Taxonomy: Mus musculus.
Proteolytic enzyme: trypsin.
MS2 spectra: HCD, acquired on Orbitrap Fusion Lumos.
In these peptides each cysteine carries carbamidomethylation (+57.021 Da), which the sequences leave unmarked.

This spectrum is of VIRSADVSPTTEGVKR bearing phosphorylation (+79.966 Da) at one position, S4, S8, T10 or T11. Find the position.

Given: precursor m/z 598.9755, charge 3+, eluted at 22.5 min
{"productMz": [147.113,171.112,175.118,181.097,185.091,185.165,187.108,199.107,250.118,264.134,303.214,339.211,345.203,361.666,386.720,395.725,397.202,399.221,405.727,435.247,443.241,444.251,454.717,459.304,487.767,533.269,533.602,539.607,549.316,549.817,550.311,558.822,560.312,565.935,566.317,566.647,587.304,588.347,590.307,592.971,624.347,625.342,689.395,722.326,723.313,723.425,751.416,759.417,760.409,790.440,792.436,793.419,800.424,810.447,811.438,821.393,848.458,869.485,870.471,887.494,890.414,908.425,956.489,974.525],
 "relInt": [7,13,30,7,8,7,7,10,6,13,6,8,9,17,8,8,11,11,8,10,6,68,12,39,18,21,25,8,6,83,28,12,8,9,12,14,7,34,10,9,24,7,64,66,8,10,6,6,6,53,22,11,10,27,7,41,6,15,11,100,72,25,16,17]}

y9^2+ at 487.767, b6 at 722.326 and b7 at 821.393: consistent with S4, not with S8. ion(s): y8^2+ at 444.251, b6 at 722.326 and y8 at 887.494 | fits: S4 | does not fit: T10. S4, not T11, is consistent with y8^2+ at 444.251, b6 at 722.326 and y8 at 887.494. The modification is located at S4, i.e. VIRS(+79.97)ADVSPTTEGVKR.

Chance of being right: 0.99
Peak labels:
y8 887.494
b8-18 890.414
y8^2+ 444.251
b6 722.326
y6 689.395
y7 790.440
b7 821.393
y4 459.304
y5 588.347
y1 175.118
b8-98 810.447
b8 908.425
b6-98 624.347
y9^2+ 487.767
y9 974.525
b6^2+ 361.666
y8-18 869.485
precursor-98^3+ isotope 566.647
int(PT-28) 171.112
b8^2+ 454.717
precursor-98^3+ 566.317
y8-17 870.471
int(PT) 199.107
y8-18^2+ 435.247
y6^2+ 345.203
precursor-18^3+ 592.971
y7^2+ 395.725
int(SP) 185.091
y7-18^2+ 386.720
b8-98^2+ 405.727
int(PT-18) 181.097
a2 185.165
int(VS) 187.108
y2 303.214